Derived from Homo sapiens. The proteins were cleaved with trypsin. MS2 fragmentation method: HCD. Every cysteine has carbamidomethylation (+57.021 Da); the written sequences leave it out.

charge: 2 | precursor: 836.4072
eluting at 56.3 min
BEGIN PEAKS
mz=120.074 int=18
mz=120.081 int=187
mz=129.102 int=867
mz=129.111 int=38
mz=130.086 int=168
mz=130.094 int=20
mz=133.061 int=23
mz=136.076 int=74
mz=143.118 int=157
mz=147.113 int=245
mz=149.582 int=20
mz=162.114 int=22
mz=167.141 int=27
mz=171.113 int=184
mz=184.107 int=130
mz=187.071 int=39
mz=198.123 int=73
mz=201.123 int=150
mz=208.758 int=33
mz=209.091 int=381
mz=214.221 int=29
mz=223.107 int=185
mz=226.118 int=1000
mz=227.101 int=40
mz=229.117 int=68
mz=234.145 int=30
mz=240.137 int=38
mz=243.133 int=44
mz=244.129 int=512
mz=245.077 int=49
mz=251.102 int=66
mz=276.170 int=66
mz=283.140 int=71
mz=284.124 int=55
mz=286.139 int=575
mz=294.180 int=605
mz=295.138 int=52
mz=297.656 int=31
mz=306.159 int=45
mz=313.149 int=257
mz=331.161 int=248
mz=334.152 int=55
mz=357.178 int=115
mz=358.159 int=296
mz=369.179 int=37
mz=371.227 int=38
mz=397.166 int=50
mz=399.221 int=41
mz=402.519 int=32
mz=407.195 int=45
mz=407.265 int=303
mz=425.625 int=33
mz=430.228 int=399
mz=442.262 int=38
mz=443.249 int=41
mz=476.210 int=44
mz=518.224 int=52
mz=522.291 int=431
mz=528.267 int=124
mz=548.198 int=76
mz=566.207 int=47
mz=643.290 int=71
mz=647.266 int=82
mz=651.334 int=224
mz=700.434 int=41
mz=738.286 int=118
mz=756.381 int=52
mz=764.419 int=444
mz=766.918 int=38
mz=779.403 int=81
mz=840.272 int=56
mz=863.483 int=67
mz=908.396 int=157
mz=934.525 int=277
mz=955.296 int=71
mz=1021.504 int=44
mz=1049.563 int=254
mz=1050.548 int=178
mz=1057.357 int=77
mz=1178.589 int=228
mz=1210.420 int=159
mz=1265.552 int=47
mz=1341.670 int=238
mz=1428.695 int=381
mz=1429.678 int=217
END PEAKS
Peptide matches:
  DKSYQ(deam)DAVLEDIFK [high]
Modified residues: deamidation on Q5
Monoisotopic mass: 1670.8039 Da
Bonds covered: 12 of 13
From protein: Peptidyl-prolyl cis-trans isomerase FKBP7 (FKBP7, Q9Y680)
Precursor neutral mass: 1670.800 Da
Stretches of unproven order: D1-K2
Peak assignments: imm. F (120.081) | y1-H2O (129.102) | y1-NH3 (130.086) | imm. Y (136.076) | internal AV-CO (143.118) | y1 (147.113) | internal AV (171.113) | internal DA (187.071) | internal DI-CO (201.123) | internal SY-CO (223.107) | b2-H2O (226.118) | b2-NH3 (227.101) | internal DI (229.117) | internal LE (243.133) | b2 (244.129) | internal Q(deam)D (245.077) | internal SY (251.102) | y2-H2O (276.170) | internal DAV (286.139) | y2 (294.180) | b3-H2O (313.149) | b3 (331.161) | internal LED (358.159) | internal DAVL (399.221) | y3 (407.265) | b4-H2O (476.210) | y4 (522.291) | y5 (651.334) | b6 (738.286) | y6 (764.419) | y7 (863.483) | b8 (908.396) | y8 (934.525) | y9 (1049.563) | y10 (1178.589) | b11 (1265.552) | y11 (1341.670) | y12 (1428.695)